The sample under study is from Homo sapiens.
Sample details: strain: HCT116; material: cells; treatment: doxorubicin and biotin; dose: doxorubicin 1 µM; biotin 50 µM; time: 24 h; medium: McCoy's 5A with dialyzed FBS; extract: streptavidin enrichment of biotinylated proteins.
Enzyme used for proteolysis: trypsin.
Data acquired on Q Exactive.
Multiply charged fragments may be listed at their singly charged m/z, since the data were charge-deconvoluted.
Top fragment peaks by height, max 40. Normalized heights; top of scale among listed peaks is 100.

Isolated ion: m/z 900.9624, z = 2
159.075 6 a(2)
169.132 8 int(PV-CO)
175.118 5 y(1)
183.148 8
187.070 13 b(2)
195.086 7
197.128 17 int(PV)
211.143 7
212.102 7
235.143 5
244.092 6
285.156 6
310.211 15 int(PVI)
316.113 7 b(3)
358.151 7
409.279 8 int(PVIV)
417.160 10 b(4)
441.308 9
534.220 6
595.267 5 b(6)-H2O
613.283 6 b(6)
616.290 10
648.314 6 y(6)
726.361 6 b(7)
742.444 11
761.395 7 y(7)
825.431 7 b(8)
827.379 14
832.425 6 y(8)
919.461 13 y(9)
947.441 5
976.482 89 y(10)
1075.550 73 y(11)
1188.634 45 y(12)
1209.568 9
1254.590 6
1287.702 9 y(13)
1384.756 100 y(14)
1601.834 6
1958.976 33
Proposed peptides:
#1 GEETPVIVGSALCALEGR (high)
Modified residues: none; Molecular formula: C76H129N21O27S; Calculated monoisotopic mass: 1799.9087 Da; Intensity explained: 74%; Source protein: Elongation factor Tu, mitochondrial (TUFM, P49411)